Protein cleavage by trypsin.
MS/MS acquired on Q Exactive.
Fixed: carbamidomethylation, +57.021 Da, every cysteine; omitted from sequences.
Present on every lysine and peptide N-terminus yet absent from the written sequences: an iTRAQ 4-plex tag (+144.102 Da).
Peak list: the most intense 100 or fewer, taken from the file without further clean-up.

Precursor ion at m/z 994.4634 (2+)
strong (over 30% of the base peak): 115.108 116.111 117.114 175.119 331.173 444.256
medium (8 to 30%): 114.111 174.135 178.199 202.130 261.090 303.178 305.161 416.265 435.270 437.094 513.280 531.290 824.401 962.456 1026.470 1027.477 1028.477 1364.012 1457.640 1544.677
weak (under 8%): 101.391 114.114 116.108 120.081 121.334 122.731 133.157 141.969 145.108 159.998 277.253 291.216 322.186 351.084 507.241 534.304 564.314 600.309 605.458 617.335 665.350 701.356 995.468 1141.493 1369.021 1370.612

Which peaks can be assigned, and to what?
331.173 b2, 116.111 reporter ion, 117.114 reporter ion, 444.256 b3, 115.108 reporter ion, 175.119 y1, 303.178 a2, 114.111 reporter ion, 1026.470 y8, 202.130 b1, 513.280 b4-18, 531.290 b4, 305.161 y2-17, 962.456 b8, 174.135 a1, 1457.640 y12, 261.090 int ME, 416.265 a3, 1027.477 y8 13C, 435.270 y3, 824.401 y6, 1544.677 y13, 1028.477 y8 13C2, 120.081 imm(F), 1141.493 y9, 701.356 b6-18, 600.309 b5-18, 1370.612 y11, 145.108 whole tag, 564.314 y4, 322.186 y2, 114.114 reporter ion, 116.108 reporter ion

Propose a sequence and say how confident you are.
GEISSTQDAMMEEIFR [very strong, 99%]